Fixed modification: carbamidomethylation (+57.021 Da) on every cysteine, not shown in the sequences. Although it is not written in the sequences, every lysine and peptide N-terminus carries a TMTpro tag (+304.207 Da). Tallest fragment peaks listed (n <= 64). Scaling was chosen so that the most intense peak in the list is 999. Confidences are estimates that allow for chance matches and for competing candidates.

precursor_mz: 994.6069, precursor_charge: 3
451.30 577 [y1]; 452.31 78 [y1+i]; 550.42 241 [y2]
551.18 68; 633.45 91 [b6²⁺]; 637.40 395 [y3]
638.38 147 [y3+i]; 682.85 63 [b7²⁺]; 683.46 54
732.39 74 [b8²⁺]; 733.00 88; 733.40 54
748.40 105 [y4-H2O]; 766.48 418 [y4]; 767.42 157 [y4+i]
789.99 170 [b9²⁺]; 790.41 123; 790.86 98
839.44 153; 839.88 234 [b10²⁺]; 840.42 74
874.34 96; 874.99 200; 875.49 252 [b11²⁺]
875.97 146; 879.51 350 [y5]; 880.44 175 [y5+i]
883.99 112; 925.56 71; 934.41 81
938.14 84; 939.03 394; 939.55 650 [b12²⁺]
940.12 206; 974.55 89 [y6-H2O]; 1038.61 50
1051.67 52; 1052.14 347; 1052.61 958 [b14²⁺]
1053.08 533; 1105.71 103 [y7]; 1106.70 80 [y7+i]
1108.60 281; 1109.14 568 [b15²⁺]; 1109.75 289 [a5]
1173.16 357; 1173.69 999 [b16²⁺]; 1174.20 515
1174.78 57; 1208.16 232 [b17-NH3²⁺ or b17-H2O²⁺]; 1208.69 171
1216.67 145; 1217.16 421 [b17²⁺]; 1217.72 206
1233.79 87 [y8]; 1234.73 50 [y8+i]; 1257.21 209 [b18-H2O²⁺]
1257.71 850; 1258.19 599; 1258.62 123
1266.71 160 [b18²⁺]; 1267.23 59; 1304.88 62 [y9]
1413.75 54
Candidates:
1) AKESLQVVDVAQLLLESVK (99%)
Chemical formula: C116[13C]21H236N26[15N]6O39 | Monoisotopic mass: 2980.7994 Da | Share of listed intensity explained: 57% | Cleavages seen: 12 of 18 | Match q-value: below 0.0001 | Protein's organism: Streptomyces formicae

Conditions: The biological material was derived from Streptomyces formicae. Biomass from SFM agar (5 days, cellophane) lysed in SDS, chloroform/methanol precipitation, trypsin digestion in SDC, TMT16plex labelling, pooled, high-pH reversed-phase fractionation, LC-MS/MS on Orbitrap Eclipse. Experimental condition: material: whole-cell biomass; medium: SFM agar; time: 5 days growth. Cleaved with trypsin. Note that the data were acquired on Orbitrap Eclipse with CID fragmentation. Fragments were measured at unit resolution, so match them within 0.5 m/z.